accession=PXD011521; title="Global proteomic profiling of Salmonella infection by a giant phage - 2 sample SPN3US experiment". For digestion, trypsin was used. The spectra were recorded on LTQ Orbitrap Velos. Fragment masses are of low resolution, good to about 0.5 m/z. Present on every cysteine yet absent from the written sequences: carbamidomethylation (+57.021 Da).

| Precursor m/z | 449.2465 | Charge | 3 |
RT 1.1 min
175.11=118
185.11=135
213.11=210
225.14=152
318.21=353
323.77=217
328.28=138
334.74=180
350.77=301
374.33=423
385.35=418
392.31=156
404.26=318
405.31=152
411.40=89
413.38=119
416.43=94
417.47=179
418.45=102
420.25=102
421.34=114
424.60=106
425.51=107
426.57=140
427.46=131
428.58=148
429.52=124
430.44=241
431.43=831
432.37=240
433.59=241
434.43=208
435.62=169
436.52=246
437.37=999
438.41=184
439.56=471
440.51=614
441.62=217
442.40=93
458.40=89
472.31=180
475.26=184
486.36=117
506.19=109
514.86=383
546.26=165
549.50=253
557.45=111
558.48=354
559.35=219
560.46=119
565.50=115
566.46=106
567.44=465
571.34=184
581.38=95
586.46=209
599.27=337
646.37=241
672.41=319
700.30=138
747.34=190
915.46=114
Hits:
* LVADSITSQLE[Methyl]R	0.90
Chemical formula: C57H100N16O21
Calculated monoisotopic mass: 1344.7249 Da
Precursor error: -5.4 ppm
Bond coverage: 8 of 11
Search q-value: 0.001
Fragment assignments: {"175.11": "y1", "213.11": "b2", "318.21": "y2", "323.77": "y5^2+", "350.77": "b7^2+", "374.33": "y6^2+", "385.35": "b8-H2O^2+", "431.43": "y3", "432.37": "y3 13C", "458.40": "b9^2+", "486.36": "b5", "514.86": "b10^2+", "559.35": "y4", "567.44": "y10^2+", "581.38": "b6-H2O", "586.46": "b11^2+", "599.27": "b6", "646.37": "y5", "747.34": "y6", "915.46": "b9"}